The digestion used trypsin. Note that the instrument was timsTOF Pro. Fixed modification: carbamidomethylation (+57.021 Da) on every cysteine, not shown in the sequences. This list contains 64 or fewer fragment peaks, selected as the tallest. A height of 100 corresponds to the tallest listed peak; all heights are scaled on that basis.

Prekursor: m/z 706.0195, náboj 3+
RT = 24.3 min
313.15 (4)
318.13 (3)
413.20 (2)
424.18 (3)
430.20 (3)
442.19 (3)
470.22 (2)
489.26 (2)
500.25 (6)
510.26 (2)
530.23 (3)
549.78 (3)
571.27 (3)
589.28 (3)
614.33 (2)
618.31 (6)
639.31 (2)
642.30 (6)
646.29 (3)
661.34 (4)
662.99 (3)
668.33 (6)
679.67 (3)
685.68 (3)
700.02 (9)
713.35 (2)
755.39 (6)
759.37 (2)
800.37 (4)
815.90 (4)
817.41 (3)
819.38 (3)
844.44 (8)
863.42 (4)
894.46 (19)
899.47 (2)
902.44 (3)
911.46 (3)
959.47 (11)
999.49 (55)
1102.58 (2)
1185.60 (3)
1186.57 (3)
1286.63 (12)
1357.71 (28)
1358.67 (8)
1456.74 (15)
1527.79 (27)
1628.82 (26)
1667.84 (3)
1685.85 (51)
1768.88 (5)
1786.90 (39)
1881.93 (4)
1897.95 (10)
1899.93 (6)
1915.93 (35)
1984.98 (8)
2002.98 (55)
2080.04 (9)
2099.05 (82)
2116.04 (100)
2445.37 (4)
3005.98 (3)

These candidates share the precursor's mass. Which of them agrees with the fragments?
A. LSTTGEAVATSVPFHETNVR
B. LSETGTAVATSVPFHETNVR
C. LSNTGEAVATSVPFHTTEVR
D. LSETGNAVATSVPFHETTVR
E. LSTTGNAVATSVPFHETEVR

Candidate B, LSETGTAVATSVPFHETNVR.

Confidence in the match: confident
Fragment assignments:
internal-SET	318.13
b4-H2O	413.20
b5-H2O	470.22
y8^2+	500.25
y9^2+	549.78
b6-H2O	571.27
b6	589.28
y5	618.31
b7-H2O	642.30
y19^3+	668.33
parent-H2O^3+	700.02
y6	755.39
b8	759.37
y7	902.44
y8	999.49
y10	1185.60
y11	1286.63
y12	1357.71
y13	1456.74
y14	1527.79
y15	1628.82
y16-H2O	1667.84
y16	1685.85
y17-H2O	1768.88
y17	1786.90
y18-H2O	1897.95
y18	1915.93
y19-H2O	1984.98
y19	2002.98
parent	2116.04